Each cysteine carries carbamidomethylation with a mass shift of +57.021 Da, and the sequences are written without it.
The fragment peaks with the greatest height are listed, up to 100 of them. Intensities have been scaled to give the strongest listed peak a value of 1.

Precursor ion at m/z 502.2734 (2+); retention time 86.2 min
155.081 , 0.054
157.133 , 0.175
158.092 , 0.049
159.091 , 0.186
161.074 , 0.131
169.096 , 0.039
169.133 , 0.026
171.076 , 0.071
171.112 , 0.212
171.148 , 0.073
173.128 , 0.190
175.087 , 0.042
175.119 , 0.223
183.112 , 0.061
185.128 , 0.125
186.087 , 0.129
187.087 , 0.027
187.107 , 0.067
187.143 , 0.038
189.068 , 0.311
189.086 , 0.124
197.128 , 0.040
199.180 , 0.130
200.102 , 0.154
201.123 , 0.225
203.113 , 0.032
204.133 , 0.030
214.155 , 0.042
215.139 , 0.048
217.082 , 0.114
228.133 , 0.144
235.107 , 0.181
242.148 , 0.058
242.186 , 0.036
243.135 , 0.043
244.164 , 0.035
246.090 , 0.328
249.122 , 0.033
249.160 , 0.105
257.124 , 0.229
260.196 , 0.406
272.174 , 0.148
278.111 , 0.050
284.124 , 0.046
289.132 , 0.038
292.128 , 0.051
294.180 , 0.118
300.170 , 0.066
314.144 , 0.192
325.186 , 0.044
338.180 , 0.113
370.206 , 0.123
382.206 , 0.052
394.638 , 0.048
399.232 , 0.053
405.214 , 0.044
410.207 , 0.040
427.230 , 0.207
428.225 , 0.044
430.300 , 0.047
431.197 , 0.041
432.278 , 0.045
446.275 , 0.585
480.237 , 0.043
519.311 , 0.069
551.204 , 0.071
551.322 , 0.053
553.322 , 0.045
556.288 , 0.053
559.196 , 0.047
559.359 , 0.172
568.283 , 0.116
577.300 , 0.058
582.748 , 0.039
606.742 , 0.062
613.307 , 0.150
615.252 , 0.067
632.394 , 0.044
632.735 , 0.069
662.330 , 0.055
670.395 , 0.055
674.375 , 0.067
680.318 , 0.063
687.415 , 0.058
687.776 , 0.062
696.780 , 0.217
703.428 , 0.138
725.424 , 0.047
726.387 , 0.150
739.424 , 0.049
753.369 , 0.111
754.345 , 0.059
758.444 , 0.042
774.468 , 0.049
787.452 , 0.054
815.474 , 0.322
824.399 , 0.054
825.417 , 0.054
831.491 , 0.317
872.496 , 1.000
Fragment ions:
* 260.196 = y2 +LK
* 446.275 = y3 +W
* 559.359 = y4 +I
* 687.415 = y5 +Q
* 815.474 = y7 +GA
* 872.496 = y8 +G
* 189.068 = b2 +MG
* 246.090 = b3 +G
* 242.186 = y2-H2O
* 670.395 = y5-NH3
* 161.074 = a2
* 186.087 = internal GGA
* 257.124 = internal GAQ
* 314.144 = internal GGAQ
* 370.206 = internal GAQI
* 428.225 = internal QIW
* 159.091 = W immonium
Peptide matches:
- MGGAQIWLK - 0.99
Share of listed intensity explained: 39%
Bond coverage: 7 of 8
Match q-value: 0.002
Measured neutral mass: 1002.532 Da
Residues whose order the peaks leave open: L8-K9

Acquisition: Enzymatic digestion was performed using trypsin. Spectra were acquired on Q Exactive.